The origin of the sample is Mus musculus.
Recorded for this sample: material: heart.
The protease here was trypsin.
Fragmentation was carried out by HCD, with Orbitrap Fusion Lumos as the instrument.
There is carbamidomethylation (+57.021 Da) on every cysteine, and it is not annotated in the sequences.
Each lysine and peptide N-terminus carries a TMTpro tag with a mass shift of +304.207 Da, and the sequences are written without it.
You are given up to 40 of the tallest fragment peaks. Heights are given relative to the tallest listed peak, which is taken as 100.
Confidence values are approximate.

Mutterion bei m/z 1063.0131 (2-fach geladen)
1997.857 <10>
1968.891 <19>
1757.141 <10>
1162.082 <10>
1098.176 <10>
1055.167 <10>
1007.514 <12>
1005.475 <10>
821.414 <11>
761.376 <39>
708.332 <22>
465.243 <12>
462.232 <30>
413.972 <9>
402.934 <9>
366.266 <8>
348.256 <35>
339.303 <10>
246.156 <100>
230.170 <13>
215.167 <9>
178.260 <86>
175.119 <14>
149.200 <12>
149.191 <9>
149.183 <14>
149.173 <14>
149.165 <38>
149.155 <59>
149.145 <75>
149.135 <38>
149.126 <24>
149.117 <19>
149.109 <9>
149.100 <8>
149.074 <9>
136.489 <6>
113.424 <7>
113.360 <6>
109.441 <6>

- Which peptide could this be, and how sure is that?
  CQDLSVNQDLADTDAR, 99%

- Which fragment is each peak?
  - 175.119: y1
- 246.156: y2
- 462.232: y4
- 465.243: b1
- 708.332: b3
- 761.376: y7
- 821.414: b4
- 1007.514: b6

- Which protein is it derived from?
  Annexin A1 (Anxa1, P10107), residues 189 to 204.